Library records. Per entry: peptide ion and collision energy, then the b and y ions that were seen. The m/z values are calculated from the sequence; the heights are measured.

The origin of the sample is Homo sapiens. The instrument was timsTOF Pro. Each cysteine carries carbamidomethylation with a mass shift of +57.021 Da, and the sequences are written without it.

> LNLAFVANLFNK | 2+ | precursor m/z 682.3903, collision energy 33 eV
408.2242 / 1000 y3
805.4567 / 856 y7
952.5251 / 744 y8
706.3882 / 728 y6
1023.5622 / 632 y9
412.2554 / 592 b4
228.1343 / 560 b2
635.3511 / 456 y5
559.3239 / 440 b5
729.4294 / 400 b7
1136.6462 / 384 y10
1250.6892 / 368 y11
521.3082 / 352 y4
956.5564 / 320 b9
658.3923 / 304 b6
341.2183 / 288 b3
1103.6248 / 272 b10
261.1557 / 208 y2

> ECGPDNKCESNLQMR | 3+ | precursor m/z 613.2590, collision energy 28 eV
661.3450 / 1000 y5
854.8636 / 554 y14++
547.3021 / 484 y4
434.2180 / 427 y3
401.1634 / 420 b7++
774.8483 / 388 y13++
746.3376 / 369 y12++
748.3770 / 350 y6
1037.4503 / 325 y8
290.0805 / 293 b2
877.4196 / 280 y7
640.2977 / 248 y10++
1165.5453 / 236 y9
1177.4248 / 229 b10
347.1020 / 166 b3
439.2134 / 153 y7++
583.2762 / 140 y9++
306.1594 / 76 y2
697.8112 / 57 y11++

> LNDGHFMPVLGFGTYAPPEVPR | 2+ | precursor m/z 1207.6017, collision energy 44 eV
1403.7318 / 1000 y13
272.1717 / 926 y2
684.3100 / 907 b6
1599.8529 / 759 y15
1290.6477 / 741 y12
1086.5579 / 500 y10
815.3505 / 463 b7
694.3882 / 407 y6
1328.6456 / 352 b12
765.4254 / 167 y7
1011.4717 / 167 b9
1029.5364 / 167 y9